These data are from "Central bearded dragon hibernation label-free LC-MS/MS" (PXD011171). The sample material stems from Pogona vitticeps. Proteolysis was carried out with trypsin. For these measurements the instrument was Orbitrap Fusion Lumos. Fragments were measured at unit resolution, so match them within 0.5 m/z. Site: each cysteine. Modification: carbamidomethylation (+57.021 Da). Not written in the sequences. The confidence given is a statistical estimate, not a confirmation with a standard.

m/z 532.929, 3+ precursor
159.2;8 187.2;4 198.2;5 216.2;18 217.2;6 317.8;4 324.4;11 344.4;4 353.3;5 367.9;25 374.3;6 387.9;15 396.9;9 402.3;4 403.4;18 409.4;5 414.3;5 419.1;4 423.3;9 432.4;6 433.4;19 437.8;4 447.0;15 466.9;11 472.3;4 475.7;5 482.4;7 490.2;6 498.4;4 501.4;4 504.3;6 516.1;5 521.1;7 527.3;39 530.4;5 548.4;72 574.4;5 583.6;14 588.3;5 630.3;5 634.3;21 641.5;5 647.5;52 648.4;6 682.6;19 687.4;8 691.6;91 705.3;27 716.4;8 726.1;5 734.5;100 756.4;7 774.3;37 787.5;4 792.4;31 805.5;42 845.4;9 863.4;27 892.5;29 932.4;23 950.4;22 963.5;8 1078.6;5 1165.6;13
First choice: SKSESDASASVDSKAK
Confidence: 99%
Mods: none | Chemical formula: C63H109N19O29 | Intensity explained: 90% | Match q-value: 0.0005 | Protein: Ankyrin-2 isoform X1 (ANK2, A0ABM5GJJ7) | Protein positions: 3383-3398 | Species: Pogona vitticeps | Measured neutral mass: 1595.765 Da | Residues the ladder does not order: S1-K2, S3-E4, S13-A15
Interpreted peaks:
159.2;8(?) 187.2;4(?) 198.2;5(b2-H2O) 216.2;18(b2) 217.2;6(?) 317.8;4(b6 2+) 324.4;11(y6 2+) 344.4;4(?) 353.3;5(b7 2+) 367.9;25(y7 2+) 374.3;6(?) 387.9;15(b8-H2O 2+) 396.9;9(b8 2+) 402.3;4(?) 403.4;18(y8 2+) 409.4;5(?) 414.3;5(b4-H2O) 419.1;4(?) 423.3;9(b9-H2O 2+) 432.4;6(?) 433.4;19(y4) 437.8;4(y9-H2O 2+) 447.0;15(y9 2+) 466.9;11(b10-H2O 2+) 472.3;4(?) 475.7;5(b10 2+) 482.4;7(y10 2+) 490.2;6(?) 498.4;4(?) 501.4;4(b5-H2O) 504.3;6(?) 516.1;5(?) 521.1;7(?) 527.3;39(prec-H2O 3+) 530.4;5(y5-H2O) 548.4;72(y5) 574.4;5(?) 583.6;14(y12 2+) 588.3;5(?) 630.3;5(y6-NH3) 634.3;21(b6) 641.5;5(?) 647.5;52(y6) 648.4;6(y6 isotope) 682.6;19(y14-H2O 2+) 687.4;8(b7-H2O) 691.6;91(y14 2+) 705.3;27(b7) 716.4;8(y7-H2O) 726.1;5(b15 2+) 734.5;100(y7) 756.4;7(?) 774.3;37(b8-H2O) 787.5;4(y8-H2O) 792.4;31(b8) 805.5;42(y8) 845.4;9(b9-H2O) 863.4;27(b9) 892.5;29(y9) 932.4;23(b10-H2O) 950.4;22(b10) 963.5;8(y10) 1078.6;5(y11) 1165.6;13(y12)